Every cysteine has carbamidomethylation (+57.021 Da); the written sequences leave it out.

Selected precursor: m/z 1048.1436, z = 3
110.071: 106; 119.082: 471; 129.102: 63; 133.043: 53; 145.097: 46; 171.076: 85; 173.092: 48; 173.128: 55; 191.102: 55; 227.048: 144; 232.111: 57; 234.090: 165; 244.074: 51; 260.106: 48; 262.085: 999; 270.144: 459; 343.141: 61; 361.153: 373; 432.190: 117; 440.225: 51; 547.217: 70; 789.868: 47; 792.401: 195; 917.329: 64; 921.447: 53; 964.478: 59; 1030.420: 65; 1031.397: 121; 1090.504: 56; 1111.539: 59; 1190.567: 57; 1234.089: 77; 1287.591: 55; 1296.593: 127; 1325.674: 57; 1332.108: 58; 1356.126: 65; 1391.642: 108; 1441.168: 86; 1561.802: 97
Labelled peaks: 110.071 imm. H; 133.043 imm. C(cam); 173.092 y2-H2O; 191.102 y2; 232.111 int(CV-CO); 234.090 a2; 244.074 b2-H2O; 260.106 int(CV); 262.085 b2; 343.141 b3-H2O; 361.153 b3; 432.190 b4; 547.217 b5; 964.478 y9; 1111.539 y10; 1190.567 y21++; 1234.089 y22++; 1287.591 b23-H2O++; 1296.593 b23++; 1325.674 y12; 1356.126 y24++; 1391.642 y25++; 1441.168 y26++
Best match: TCVADESAENCDKSLHTLFGDKLCTVAT
Match probability: 0.90
Modifications: only the fixed ones
Chemical formula: C129H208N36O49S3
Error: +1.2 ppm
Cleavages seen: 11 of 27
Protein: Albumin (ALB, P02768)
Taxon: Homo sapiens
Measured neutral mass: 3141.409 Da
Order not fixed by the main ion series: T1-C2, A8-H16, T17-L18, G20-L23, C24-V26, A27-T28

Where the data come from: Species of origin: Homo sapiens. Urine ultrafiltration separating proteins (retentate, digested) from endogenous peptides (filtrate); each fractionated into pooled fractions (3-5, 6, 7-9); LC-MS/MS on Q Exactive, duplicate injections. Sample details: material: urine; clinical group: healthy; extract: protein fraction (ultrafiltration retentate, digested); fraction: fraction 6; method: LC-MS/MS, Q Exactive. Fragmentation: HCD.